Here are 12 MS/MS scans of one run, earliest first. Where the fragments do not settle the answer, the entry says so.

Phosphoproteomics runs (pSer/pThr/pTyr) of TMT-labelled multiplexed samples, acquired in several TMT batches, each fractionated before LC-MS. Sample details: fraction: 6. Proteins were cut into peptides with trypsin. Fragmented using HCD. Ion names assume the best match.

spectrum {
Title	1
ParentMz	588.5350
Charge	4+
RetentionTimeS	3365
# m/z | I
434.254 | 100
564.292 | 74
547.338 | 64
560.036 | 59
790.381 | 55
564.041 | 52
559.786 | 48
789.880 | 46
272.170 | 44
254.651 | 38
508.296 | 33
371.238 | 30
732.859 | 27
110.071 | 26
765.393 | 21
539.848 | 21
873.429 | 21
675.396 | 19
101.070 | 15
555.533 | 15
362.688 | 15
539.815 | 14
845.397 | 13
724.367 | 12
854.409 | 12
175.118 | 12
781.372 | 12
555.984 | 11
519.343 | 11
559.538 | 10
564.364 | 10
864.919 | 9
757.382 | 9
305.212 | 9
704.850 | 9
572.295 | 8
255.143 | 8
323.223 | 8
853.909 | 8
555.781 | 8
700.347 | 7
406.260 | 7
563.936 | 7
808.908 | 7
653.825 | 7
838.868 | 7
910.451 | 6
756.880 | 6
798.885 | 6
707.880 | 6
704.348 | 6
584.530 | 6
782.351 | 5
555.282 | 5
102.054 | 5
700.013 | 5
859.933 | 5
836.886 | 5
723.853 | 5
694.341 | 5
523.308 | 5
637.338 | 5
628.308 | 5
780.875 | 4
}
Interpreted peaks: 175.12 (y1), 272.17 (y2), 371.24 (y3), 508.30 (y4), 254.65 (y4^2+), 637.34 (y5), 724.37 (y6), 362.69 (y6^2+), 838.87 (y14^2+), 434.25 (b1), 547.34 (b2), 675.40 (b3), 255.14 (y2-NH3), 653.83 (y11-H3PO4^2+), 704.35 (y12-H3PO4^2+), 732.86 (y13-H3PO4^2+), 789.88 (y14-H3PO4^2+), 853.91 (y15-H3PO4^2+), 910.45 (y16-H3PO4^2+), 707.88 (b10-H3PO4^2+), 765.39 (b11-H3PO4^2+), 808.91 (b12-H3PO4^2+), 873.43 (b13-H3PO4^2+), 406.26 (a1), 519.34 (a2), 564.04 (prec-H3PO4^4+), 101.07 (immonium Q), 102.05 (immonium E), 110.07 (immonium H), 305.21 (intact tag), 564.29 (prec-H3PO4^4+ iso1), 704.85 (y12-H3PO4^2+ iso1), 790.38 (y14-H3PO4^2+ iso1), 854.41 (y15-H3PO4^2+ iso1)
Peptide: [+304.2071]-EIQNGTLRES[+79.9663]DSEHVPR
ID confidence: 0.80
Other candidates: [+304.2071]-EIQNGT[+79.9663]LRESDSEHVPR [0.15]

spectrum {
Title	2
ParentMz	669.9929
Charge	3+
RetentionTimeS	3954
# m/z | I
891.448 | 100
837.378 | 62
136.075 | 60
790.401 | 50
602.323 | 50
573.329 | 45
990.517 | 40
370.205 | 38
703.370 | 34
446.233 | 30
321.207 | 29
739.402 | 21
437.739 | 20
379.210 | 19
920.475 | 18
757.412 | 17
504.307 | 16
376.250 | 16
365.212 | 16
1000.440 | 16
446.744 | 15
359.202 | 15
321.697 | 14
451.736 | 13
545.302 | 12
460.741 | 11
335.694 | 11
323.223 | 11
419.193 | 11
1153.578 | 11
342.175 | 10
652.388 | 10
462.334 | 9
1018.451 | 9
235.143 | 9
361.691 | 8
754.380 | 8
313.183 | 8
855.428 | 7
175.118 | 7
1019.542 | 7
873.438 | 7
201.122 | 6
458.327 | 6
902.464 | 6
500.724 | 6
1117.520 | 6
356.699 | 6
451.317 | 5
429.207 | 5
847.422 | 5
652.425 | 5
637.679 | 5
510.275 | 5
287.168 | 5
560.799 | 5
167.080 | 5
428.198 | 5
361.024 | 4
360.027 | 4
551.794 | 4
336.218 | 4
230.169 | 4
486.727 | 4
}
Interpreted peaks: 175.12 (y1), 359.20 (y3), 446.23 (y4), 545.30 (y5), 602.32 (y6), 703.37 (y7), 790.40 (y8), 891.45 (y9), 990.52 (y10), 1153.58 (y11), 376.25 (b1), 504.31 (b2), 1018.45 (b6), 1117.52 (b7), 342.18 (y3-NH3), 429.21 (y4-NH3), 873.44 (y9-H2O), 573.33 (b3-H3PO4), 757.41 (b5-H3PO4), 837.38 (b5-H2O), 920.48 (b6-H3PO4), 1000.44 (b6-H2O), 1019.54 (b7-H3PO4), 201.12 (int VT), 136.08 (immonium Y)
Peptide: [+304.2071]-AQS[+79.9663]PSYVTSTGVSPSR
ID confidence: 0.99
Modifications: a TMTpro tag on the N-terminus and phosphorylation on S3 | Chemical formula: C76[13C]7H136N21[15N]2O32P | Order not shown by the fragments: S3-S5, P14-S15

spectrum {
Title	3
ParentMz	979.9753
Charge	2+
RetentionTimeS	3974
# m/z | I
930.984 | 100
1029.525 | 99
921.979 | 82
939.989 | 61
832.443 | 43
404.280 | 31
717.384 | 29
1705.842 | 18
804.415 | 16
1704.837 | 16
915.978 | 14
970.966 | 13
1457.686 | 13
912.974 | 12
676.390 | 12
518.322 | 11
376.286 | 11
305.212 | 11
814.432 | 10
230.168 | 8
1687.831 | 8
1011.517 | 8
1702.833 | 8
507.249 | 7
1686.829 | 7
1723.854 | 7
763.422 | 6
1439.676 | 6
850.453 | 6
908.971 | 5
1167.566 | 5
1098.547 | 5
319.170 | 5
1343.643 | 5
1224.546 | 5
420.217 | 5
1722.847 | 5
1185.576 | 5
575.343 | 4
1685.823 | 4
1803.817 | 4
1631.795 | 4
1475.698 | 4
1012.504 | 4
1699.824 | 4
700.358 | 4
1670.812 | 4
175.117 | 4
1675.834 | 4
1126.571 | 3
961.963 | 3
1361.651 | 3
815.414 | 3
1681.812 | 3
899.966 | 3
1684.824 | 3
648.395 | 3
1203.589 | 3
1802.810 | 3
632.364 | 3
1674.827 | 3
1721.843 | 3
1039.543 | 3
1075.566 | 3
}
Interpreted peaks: 175.12 (y1), 319.17 (y3), 420.22 (y4), 507.25 (y5), 717.38 (y7), 804.42 (y8), 1029.53 (y10), 404.28 (b1), 518.32 (b2), 575.34 (b3), 676.39 (b4), 763.42 (b5), 700.36 (y7-NH3), 1011.52 (y10-H2O), 1012.50 (y10-NH3), 1098.55 (y11-H3PO4), 1185.58 (y12-H3PO4), 1343.64 (y14-H3PO4), 1457.69 (y15-H3PO4), 832.44 (b6-H3PO4), 1224.55 (b9-H2O), 376.29 (a1), 648.40 (a4), 930.98 (prec-H3PO4^2+), 970.97 (prec-H2O^2+), 305.21 (intact tag)
Peptide: [+304.2071]-VNGTSS[+79.9663]PQSPLSTSGR
ID confidence: 0.98
Modifications: a TMTpro tag on the N-terminus and phosphorylation on S6 | Chemical formula: C71[13C]7H133N22[15N]2O32P | Order not shown by the fragments: P7-Q8, P10-L11, S14-G15

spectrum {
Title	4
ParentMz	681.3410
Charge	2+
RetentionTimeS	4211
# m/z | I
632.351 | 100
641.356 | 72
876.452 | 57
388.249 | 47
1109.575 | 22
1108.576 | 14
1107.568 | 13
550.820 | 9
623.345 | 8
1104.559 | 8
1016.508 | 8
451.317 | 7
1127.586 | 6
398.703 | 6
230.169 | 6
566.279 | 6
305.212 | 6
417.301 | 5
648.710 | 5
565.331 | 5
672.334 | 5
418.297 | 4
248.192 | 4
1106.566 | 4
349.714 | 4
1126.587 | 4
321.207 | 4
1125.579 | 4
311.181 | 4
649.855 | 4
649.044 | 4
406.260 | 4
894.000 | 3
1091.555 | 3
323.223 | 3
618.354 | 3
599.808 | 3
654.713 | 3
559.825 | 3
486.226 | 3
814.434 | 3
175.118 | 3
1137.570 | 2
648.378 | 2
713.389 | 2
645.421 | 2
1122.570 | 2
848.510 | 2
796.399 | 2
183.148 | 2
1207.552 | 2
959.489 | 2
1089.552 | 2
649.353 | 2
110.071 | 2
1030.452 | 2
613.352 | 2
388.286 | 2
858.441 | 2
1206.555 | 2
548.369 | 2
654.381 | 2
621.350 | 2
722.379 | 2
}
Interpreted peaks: -
Peptide: none found

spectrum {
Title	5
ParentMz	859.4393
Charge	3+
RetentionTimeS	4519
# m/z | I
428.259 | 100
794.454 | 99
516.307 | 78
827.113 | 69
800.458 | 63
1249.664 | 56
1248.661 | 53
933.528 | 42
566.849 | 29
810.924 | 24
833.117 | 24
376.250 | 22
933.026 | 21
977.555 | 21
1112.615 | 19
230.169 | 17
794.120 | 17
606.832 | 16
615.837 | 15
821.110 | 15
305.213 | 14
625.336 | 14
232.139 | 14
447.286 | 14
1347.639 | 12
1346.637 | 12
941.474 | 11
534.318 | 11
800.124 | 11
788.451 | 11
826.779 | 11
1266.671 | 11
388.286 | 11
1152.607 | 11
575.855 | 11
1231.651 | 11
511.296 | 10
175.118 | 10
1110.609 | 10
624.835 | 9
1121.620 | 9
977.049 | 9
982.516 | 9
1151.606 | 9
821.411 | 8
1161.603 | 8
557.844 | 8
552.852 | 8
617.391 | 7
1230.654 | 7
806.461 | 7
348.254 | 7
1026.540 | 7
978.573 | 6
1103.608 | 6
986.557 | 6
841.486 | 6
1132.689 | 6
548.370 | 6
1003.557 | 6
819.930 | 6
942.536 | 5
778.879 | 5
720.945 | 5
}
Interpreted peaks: 175.12 (y1), 232.14 (y2), 428.26 (y4), 1346.64 (y13), 376.25 (b1), 447.29 (b2), 615.84 (b6^2+), 511.30 (y5-H3PO4), 941.47 (y10-H3PO4), 1151.61 (y12-H3PO4), 1248.66 (y13-H3PO4), 624.84 (y13-H3PO4^2+), 933.03 (y16-H3PO4^2+), 516.31 (b3-H3PO4), 1132.69 (b6-H3PO4), 566.85 (b6-H3PO4^2+), 606.83 (b6-H2O^2+), 1152.61 (b18-H3PO4^2+), 348.25 (a1), 826.78 (prec-H3PO4^3+), 617.39 (int PSK[+304.2071]), 305.21 (intact tag), 625.34 (y13-H3PO4^2+ iso1), 933.53 (y16-H3PO4^2+ iso1), 1249.66 (y13-H3PO4 iso1), 1347.64 (y13 iso1)
Peptide: [+304.2071]-AAS[+79.9663]PSK[+304.2071]PPISNASAT[+79.9663]PVGR
ID confidence: 0.75
Other candidates: [+304.2071]-AAS[+79.9663]PSK[+304.2071]PPIS[+79.9663]NASATPVGR [0.10]; [+304.2071]-AAS[+79.9663]PSK[+304.2071]PPISNAS[+79.9663]ATPVGR [0.10]

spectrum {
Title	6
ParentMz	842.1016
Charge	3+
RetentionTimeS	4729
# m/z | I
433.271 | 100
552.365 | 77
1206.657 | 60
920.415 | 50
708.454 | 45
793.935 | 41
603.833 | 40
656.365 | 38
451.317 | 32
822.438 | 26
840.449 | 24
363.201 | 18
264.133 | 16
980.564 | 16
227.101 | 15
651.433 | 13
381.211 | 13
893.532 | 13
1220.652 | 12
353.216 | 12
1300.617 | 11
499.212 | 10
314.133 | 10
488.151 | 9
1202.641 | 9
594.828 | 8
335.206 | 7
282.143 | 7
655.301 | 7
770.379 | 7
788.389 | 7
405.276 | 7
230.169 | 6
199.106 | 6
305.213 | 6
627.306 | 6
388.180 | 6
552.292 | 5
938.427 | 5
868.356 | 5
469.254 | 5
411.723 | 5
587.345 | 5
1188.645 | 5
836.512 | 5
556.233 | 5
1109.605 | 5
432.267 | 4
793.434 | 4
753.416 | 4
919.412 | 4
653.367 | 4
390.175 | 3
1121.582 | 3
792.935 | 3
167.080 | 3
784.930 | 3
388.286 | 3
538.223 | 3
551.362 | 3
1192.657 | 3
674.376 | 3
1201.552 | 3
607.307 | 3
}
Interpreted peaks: 451.32 (y1), 552.37 (y2), 651.43 (y3), 708.45 (y4), 836.51 (y5), 893.53 (y6), 980.56 (y7), 1109.61 (y8), 1206.66 (y9), 603.83 (y9^2+), 653.37 (y10^2+), 793.94 (y13^2+), 433.27 (b1), 587.35 (b3), 938.43 (b6), 1188.65 (y9-H2O), 594.83 (y9-H2O^2+), 784.93 (y13-H2O^2+), 656.37 (b4-H3PO4), 753.42 (b5-H3PO4), 840.45 (b6-H3PO4), 920.42 (b6-H2O), 1121.58 (b9-H3PO4), 1201.55 (b9-H2O), 1220.65 (b10-H3PO4), 1300.62 (b10-H2O), 405.28 (a1), 199.11 (int PE-CO), 227.10 (int PE), 264.13 (int PSP-H2O), 282.14 (int PSP), 314.13 (int PES), 381.21 (int PPSV), 499.21 (int PESGQ), 556.23 (int PESGQG), 607.31 (int PPSVPE), 305.21 (intact tag)
Peptide: [+304.2071]-QPGS[+79.9663]PSPPSVPESGQGVTK[+304.2071]
ID confidence: 0.85
Other candidates: [+304.2071]-QPGSPS[+79.9663]PPSVPESGQGVTK[+304.2071] [0.15]
Modifications: a TMTpro tag on the N-terminus, phosphorylation on S4 and a TMTpro tag on K19 | Chemical formula: C94[13C]14H177N24[15N]4O38P | Order not shown by the fragments: P2-G3, S4-S6, P7-S9

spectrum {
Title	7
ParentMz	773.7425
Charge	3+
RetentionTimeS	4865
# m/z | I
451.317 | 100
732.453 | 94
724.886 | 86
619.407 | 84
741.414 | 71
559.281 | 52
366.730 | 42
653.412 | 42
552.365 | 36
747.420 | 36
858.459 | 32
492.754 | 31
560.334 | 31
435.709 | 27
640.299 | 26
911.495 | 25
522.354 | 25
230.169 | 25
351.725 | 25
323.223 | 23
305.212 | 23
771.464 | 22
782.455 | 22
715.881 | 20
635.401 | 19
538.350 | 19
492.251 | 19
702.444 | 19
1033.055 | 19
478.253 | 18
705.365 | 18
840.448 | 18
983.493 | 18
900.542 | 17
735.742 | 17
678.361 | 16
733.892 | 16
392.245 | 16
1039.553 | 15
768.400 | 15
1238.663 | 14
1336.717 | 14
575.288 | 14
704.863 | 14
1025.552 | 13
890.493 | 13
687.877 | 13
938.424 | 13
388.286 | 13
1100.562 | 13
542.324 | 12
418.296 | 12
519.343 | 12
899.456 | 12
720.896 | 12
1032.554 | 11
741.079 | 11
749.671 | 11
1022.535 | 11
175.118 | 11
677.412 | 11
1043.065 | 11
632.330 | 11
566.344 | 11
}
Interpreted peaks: 451.32 (y1), 552.37 (y2), 653.41 (y3), 782.46 (y4), 911.50 (y5), 1039.55 (y6), 1336.72 (y9), 435.71 (b5^2+), 983.49 (b6), 492.25 (b6^2+), 704.86 (b10^2+), 635.40 (y3-H2O), 1022.54 (y6-NH3), 575.29 (b8-H2O^2+), 741.08 (prec-H3PO4^3+), 305.21 (intact tag), 705.37 (b10^2+ iso1)
Peptide: [+304.2071]-RS[+79.9663]GGQLPSLQEETTK[+304.2071]
ID confidence: 0.80

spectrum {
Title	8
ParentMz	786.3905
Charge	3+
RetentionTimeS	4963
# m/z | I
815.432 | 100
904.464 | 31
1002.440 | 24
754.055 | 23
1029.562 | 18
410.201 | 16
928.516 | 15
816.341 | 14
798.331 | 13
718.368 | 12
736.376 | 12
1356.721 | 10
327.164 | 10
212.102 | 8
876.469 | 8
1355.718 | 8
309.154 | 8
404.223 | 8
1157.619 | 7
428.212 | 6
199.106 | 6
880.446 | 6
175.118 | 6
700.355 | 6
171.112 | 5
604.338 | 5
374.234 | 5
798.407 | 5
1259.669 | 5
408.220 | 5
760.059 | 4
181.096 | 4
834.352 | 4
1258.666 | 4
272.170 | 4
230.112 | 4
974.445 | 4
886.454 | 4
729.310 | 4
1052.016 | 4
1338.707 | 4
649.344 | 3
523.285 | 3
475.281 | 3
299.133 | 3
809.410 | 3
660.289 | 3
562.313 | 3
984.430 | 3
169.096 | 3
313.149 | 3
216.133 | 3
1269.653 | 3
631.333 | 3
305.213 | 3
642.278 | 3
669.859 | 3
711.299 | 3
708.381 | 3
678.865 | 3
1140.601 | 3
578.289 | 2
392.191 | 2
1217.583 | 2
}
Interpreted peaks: 175.12 (y1), 404.22 (y3), 604.34 (y5), 815.43 (y7), 408.22 (y7^2+), 928.52 (y8), 1029.56 (y9), 1157.62 (y10), 1258.67 (y11), 1355.72 (y12), 660.29 (b3), 834.35 (b5), 1002.44 (b7), 798.41 (y7-NH3), 1140.60 (y10-NH3), 475.28 (b2-H3PO4), 562.31 (b3-H3PO4), 642.28 (b3-H2O), 649.34 (b4-H3PO4), 729.31 (b4-H2O), 736.38 (b5-H3PO4), 816.34 (b5-H2O), 904.46 (b7-H3PO4), 984.43 (b7-H2O), 974.45 (a7), 169.10 (int PA), 171.11 (int PT-CO), 181.10 (int PT-H2O), 199.11 (int PT), 212.10 (int PN), 230.11 (int TQ), 299.13 (int PNS), 309.15 (int PTQ-H2O), 327.16 (int PTQ), 428.21 (int PTQT), 305.21 (intact tag), 1259.67 (y11 iso1), 1356.72 (y12 iso1)
Peptide: [+304.2071]-S[+79.9663]TSSSPAPTQTLPNSITQR
ID confidence: 0.85
Other candidates: [+304.2071]-ST[+79.9663]SSSPAPTQTLPNSITQR [0.10]; [+304.2071]-STS[+79.9663]SSPAPTQTLPNSITQR [0.05]
Modifications: a TMTpro tag on the N-terminus and phosphorylation on S1 | Chemical formula: C89[13C]7H163N26[15N]2O38P | Order not shown by the fragments: S1-S3, P6-A7, P13-N14, S15-I16, T17-Q18

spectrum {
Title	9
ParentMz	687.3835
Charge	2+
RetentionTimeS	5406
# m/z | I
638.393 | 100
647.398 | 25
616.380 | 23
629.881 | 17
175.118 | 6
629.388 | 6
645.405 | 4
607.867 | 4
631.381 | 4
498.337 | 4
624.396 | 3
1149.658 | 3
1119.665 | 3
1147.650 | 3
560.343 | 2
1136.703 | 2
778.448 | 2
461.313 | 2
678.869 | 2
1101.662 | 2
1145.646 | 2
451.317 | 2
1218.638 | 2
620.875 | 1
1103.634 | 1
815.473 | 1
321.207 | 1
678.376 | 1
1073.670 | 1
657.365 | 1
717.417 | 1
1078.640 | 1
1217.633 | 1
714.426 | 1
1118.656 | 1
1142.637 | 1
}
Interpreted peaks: 175.12 (y1), 498.34 (y4), 645.41 (y5), 461.31 (b1), 714.43 (y6-H3PO4), 815.47 (y7-H3PO4), 631.38 (b3-H3PO4), 778.45 (b4-H3PO4), 1101.66 (b7-H3PO4), 638.39 (prec-H3PO4^2+), 678.38 (prec-H2O^2+), 678.87 (prec-NH3^2+)
Peptide: [+304.2071]-RTS[+79.9663]FPLIR
ID confidence: 0.85
Modifications: a TMTpro tag on the N-terminus and phosphorylation on S3 | Chemical formula: C53[13C]7H102N15[15N]2O17P | Order not shown by the fragments: T2-S3, P5-I7

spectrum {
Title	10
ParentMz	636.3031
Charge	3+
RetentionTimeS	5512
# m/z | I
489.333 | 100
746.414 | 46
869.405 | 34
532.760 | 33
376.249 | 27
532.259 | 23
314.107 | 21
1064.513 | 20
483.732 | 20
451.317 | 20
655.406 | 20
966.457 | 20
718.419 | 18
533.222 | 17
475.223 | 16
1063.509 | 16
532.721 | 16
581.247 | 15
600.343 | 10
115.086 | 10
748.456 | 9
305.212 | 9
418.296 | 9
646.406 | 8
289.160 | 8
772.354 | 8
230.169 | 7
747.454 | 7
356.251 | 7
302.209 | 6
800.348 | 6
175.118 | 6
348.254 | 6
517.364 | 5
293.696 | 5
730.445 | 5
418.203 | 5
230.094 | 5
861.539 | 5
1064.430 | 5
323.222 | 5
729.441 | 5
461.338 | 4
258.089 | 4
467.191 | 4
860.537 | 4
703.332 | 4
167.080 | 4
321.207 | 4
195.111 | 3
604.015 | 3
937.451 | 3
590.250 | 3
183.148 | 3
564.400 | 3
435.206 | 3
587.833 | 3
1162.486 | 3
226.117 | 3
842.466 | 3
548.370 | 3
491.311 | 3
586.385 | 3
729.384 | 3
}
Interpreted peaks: 175.12 (y1), 289.16 (y2), 418.20 (y3), 475.22 (y4), 590.25 (y5), 703.33 (y6), 1064.43 (y9), 532.72 (y9^2+), 581.25 (y10^2+), 376.25 (b1), 489.33 (b2), 586.39 (b3), 746.41 (b4), 772.35 (y7-H3PO4), 869.41 (y8-H3PO4), 435.21 (y8-H3PO4^2+), 966.46 (y9-H3PO4), 483.73 (y9-H3PO4^2+), 1063.51 (y10-H3PO4), 532.26 (y10-H3PO4^2+), 348.25 (a1), 461.34 (a2), 718.42 (a4), 195.11 (int PP), 230.09 (int PC[+57.0215]-CO), 258.09 (int PC[+57.0215]), 305.21 (intact tag), 533.22 (y9^2+ iso1), 1064.51 (y10-H3PO4 iso1)
Peptide: [+304.2071]-ALPC[+57.0215]PPPS[+79.9663]LDGENR
ID confidence: 0.99
Modifications: a TMTpro tag on the N-terminus, carbamidomethylation on C4 and phosphorylation on S8 | Chemical formula: C72[13C]7H129N20[15N]2O28PS | Order not shown by the fragments: P6-S8

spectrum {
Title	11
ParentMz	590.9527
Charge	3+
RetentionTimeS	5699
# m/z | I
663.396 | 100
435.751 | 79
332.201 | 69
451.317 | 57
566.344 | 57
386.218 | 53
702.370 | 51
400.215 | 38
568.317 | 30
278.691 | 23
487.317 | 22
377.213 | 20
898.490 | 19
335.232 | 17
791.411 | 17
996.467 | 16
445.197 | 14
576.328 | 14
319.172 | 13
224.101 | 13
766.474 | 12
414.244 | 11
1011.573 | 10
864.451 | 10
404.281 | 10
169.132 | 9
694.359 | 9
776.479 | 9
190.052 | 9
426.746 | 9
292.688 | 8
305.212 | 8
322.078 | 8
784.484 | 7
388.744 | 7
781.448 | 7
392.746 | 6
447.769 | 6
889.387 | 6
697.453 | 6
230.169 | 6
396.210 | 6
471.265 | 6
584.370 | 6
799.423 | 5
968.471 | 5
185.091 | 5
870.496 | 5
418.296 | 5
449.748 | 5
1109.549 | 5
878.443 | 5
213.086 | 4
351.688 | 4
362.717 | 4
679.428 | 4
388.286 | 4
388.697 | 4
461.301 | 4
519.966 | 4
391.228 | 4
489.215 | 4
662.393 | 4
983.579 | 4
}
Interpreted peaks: 414.24 (y4), 471.27 (y5), 568.32 (y6), 889.39 (y9), 445.20 (y9^2+), 418.30 (b1), 319.17 (y7-H3PO4^2+), 694.36 (y8-H3PO4), 791.41 (y9-H3PO4), 396.21 (y9-H3PO4^2+), 878.44 (y10-H3PO4), 487.32 (b2-H3PO4), 584.37 (b3-H3PO4), 697.45 (b4-H3PO4), 784.48 (b5-H3PO4), 864.45 (b5-H2O), 305.21 (intact tag)
Peptide: [+304.2071]-LS[+79.9663]PLSPGS[+79.9663]PGPAAR
ID confidence: 0.98
Modifications: a TMTpro tag on the N-terminus, phosphorylation on S2 and phosphorylation on S8 | Chemical formula: C65[13C]7H122N18[15N]2O27P2 | Order not shown by the fragments: S2-S5, P6-S8, P11-R14

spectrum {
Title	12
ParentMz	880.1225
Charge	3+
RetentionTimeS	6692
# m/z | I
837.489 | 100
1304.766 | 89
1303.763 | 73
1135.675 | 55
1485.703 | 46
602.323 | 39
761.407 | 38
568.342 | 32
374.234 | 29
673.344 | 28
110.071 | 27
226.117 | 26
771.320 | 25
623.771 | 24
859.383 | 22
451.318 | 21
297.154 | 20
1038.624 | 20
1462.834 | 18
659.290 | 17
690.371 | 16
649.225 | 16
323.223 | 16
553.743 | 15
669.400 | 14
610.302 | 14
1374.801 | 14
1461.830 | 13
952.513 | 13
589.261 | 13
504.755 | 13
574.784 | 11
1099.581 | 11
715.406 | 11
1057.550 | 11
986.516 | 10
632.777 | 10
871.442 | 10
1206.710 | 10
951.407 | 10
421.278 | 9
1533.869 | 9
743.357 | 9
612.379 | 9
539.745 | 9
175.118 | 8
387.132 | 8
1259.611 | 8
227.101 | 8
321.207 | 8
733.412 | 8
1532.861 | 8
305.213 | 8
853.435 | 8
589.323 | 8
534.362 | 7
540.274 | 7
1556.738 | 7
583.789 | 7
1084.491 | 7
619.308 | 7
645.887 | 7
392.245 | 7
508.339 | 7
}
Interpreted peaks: 175.12 (y1), 602.32 (y6), 715.41 (y7), 1038.62 (y10), 1135.68 (y11), 568.34 (y11^2+), 1206.71 (y12), 1303.76 (y13), 1374.80 (y14), 1461.83 (y15), 1532.86 (y16), 392.25 (b1), 771.32 (b4), 553.74 (b7^2+), 589.26 (b8^2+), 632.78 (b9^2+), 673.34 (b4-H3PO4), 871.44 (b6-H3PO4), 951.41 (b6-H2O), 504.76 (b7-H3PO4^2+), 540.27 (b8-H3PO4^2+), 583.79 (b9-H3PO4^2+), 623.77 (b9-H2O^2+), 619.31 (b10-H3PO4^2+), 659.29 (b10-H2O^2+), 421.28 (int PPLL), 534.36 (int PPLLI), 110.07 (immonium H), 305.21 (intact tag), 1304.77 (y13 iso1), 1462.83 (y15 iso1), 1533.87 (y16 iso1)
Peptide: [+304.2071]-SPS[+79.9663]DPTHASAPAPPLLIPAASTR
ID confidence: 0.65
Other candidates: [+304.2071]-S[+79.9663]PSDPTHASAPAPPLLIPAASTR [0.35]